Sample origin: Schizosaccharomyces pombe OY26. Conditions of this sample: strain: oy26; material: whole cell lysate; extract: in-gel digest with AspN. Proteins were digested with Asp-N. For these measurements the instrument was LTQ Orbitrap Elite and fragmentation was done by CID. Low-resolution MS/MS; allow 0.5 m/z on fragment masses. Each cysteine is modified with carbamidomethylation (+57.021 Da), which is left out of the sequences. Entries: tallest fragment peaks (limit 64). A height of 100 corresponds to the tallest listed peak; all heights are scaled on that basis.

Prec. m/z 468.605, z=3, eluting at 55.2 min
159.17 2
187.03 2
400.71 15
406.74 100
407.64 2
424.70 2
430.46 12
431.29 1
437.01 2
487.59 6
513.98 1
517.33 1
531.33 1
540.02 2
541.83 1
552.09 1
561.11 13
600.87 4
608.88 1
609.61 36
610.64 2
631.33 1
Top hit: DAPFTKIATGKVR
Estimated confidence: 0.90
PTMs: none
Monoisotopic mass: 1402.7932 Da
Share of listed intensity explained: 87%
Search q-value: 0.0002
From protein: Phosphoribosylaminoimidazole-succinocarboxamide synthase (ade7, Q9UUB4)
Position in protein: 9-21
Organism: Schizosaccharomyces pombe
Residues the ladder does not order: T5-R13
Interpreted peaks: y11-18^3+ (400.71), y11^3+ (406.74), y12^3+ (430.46), y9^2+ (487.59), y10^2+ (561.11), y11^2+ (609.61)